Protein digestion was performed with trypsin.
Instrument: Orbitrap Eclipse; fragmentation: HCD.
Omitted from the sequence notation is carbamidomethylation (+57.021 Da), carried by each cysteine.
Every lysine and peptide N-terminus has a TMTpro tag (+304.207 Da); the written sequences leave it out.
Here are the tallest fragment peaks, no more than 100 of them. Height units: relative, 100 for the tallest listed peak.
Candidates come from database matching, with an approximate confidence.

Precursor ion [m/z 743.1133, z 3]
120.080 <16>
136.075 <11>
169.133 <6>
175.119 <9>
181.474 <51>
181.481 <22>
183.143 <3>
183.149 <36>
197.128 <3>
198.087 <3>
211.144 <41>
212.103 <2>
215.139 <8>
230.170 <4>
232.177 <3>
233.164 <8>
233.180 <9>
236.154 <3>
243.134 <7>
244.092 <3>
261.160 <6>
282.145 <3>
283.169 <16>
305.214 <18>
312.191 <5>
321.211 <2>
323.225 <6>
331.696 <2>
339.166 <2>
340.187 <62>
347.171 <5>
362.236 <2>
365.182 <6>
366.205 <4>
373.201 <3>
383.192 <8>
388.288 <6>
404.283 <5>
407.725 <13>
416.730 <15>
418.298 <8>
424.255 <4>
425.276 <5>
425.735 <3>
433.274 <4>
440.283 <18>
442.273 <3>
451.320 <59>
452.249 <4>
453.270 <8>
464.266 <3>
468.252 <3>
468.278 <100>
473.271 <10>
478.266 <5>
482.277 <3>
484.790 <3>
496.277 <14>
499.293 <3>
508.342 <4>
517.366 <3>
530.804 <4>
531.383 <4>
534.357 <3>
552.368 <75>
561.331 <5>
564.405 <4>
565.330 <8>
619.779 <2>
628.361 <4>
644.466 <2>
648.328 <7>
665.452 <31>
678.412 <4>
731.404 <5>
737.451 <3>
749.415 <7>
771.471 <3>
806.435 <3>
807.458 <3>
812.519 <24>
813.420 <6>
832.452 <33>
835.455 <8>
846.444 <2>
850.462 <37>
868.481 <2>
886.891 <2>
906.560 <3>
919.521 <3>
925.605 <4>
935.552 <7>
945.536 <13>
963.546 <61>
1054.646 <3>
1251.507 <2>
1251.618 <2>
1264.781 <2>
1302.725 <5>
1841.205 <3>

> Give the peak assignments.
451.32 y1 +K, 552.37 y2 +T, 665.45 y3 +I, 812.52 y4 +F, 925.61 y5 +I, 1054.65 y6 +E, 1264.78 y8 +PL, 468.28 b1 +Y, 565.33 b2 +P, 749.42 b4 +PS, 850.46 b5 +T, 963.55 b6 +L, 1302.73 b9 +PLE, 534.36 y2-H2O, 731.40 b4-H2O, 832.45 b5-H2O, 945.54 b6-H2O, 440.28 a1, 935.55 a6, 183.15 internal LP-CO, 197.13 internal TL-H2O, 211.14 internal LP, 215.14 internal TL, 233.16 internal IF-CO, 243.13 internal LE, 261.16 internal IF, 282.15 internal PPS, 312.19 internal TLP, 340.19 internal PLE, 383.19 internal PPST, 425.28 internal TLPL, 453.27 internal LPLE, 496.28 internal PPSTL, 120.08 imm(F), 136.08 imm(Y), 305.21 tag ion

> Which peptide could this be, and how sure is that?
YPPSTLPLEIFITK (prob. 0.99)

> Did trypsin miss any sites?
No site was missed.